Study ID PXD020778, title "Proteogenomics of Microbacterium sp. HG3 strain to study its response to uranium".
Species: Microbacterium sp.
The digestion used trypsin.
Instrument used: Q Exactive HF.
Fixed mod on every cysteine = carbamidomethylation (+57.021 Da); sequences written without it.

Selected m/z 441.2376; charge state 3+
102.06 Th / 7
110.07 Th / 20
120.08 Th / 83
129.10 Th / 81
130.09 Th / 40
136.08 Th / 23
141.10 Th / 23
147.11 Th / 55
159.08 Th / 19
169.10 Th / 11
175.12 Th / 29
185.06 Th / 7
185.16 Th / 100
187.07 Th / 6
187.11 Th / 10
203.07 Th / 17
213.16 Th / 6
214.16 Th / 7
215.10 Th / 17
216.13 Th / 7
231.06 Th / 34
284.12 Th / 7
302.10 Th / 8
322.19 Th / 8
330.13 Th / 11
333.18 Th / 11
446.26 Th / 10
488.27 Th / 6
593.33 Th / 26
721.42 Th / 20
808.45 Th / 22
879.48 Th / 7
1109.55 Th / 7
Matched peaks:
- y(1), 147.11
- y(3), 333.18
- y(4), 446.26
- y(5), 593.33
- y(6), 721.42
- y(7), 808.45
- y(10), 1109.55
- b(2), 213.16
- y(1)-H2O, 129.10
- y(1)-NH3, 130.09
- a(2), 185.16
- internal AS, 159.08
- internal DA, 187.07
- internal VD-CO, 187.11
- internal DD-CO, 203.07
- internal VD, 215.10
- internal SK, 216.13
- internal DD, 231.06
- internal DDA, 302.10
- internal VDD, 330.13
- Imm-E, 102.06
- Imm-F, 120.08
Top hit: LVDDASKFLGEK
P(correct): 99%
Mods: none; Precursor mass error: -1.2 ppm; Explained intensity: 80%